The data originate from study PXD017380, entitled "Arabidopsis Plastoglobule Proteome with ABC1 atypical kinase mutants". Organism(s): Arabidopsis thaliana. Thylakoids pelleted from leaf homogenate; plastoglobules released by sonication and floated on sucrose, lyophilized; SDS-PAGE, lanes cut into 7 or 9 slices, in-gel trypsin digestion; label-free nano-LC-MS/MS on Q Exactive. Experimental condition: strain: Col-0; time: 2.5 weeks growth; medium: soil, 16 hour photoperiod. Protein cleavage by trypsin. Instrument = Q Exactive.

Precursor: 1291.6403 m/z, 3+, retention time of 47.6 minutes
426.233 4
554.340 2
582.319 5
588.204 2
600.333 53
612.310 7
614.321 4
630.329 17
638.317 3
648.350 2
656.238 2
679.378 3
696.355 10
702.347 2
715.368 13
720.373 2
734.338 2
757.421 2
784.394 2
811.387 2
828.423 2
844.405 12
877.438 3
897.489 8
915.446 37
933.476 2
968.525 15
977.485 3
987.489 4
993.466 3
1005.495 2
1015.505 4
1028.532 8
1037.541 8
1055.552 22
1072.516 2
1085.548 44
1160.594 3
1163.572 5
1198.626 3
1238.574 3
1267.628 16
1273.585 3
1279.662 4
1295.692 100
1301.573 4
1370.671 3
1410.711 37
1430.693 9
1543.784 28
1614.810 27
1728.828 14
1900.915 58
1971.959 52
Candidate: KGEW[+15.9949]LPGLASPDYLTGSLAGDNGFDPLGLAEDPENLK, 0.60; or KGEWLP[+15.9949]GLASPDYLTGSLAGDNGFDPLGLAEDPENLK, 0.10
These differ only in where the modification sits.
Neutral mass: 3871.899 Da
Matched peaks for the first candidate:
600.333,y5
715.368,y6
844.405,y7
915.446,y8
1028.532,y9
1085.548,y10
1198.626,y11
1295.692,y12
648.350,y12++
1410.711,y13
1614.810,y15
1728.828,y16
1900.915,y18
1971.959,y19
630.329,b5
784.394,b7
897.489,b8
968.525,b9
1055.552,b10
1267.628,b12
1430.693,b13
1543.784,b14
1015.505,b20++
582.319,y5-H2O
612.310,b5-H2O
1037.541,b10-H2O
426.233,PGLAS internal